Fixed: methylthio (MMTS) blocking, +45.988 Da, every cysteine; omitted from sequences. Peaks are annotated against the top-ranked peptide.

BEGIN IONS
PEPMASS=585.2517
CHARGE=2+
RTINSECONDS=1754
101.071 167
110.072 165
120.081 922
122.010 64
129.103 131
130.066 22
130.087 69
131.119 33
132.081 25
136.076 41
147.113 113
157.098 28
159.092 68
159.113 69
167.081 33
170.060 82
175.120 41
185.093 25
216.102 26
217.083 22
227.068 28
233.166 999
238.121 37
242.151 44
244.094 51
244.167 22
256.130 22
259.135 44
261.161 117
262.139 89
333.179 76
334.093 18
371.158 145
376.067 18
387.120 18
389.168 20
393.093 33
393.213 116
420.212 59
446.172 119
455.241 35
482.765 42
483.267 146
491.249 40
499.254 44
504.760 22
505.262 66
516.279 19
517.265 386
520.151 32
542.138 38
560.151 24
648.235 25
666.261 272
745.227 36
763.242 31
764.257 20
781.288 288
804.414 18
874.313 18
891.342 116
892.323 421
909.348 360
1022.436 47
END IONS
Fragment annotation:
147.11	y1+ +K
262.14	y2+ +D
333.18	y3+ +A
420.21	y4+ +S
517.27	y5+ +P
259.14	y5++
666.26	y6+ +C
781.29	y7+ +D
909.35	y8+ +Q
1022.44	y9+ +I
261.16	b2+ +FI
129.10	y1-H2O+
130.09	y1-NH3+
499.25	y5-H2O+
764.26	y7-NH3+
892.32	y8-NH3+
446.17	y8-H2O++
891.34	b8-NH3+
233.17	a2+
157.10	int. PS-CO
167.08	int. PS-H2O
185.09	int. PS
238.12	int. PSA-H2O
242.15	int. IQ
244.09	int. QD
256.13	int. PSA
334.09	int. CPS
371.16	int. PSAD
393.09	int. QDC
101.07	Q immonium
120.08	F immonium
Ranking: {"FIQDCPSADK": "99%"}
Calculated monoisotopic mass: 1168.4893 Da
Precursor mass error: -0.4 ppm
Matched intensity: 78%
Measured neutral mass: 1168.489 Da

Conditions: The origin of the sample is Saccharomyces cerevisiae. Sample conditions: material: mitochondria; method: Orbitrap Exploris 480, DDA positive mode. Proteolysis: trypsin.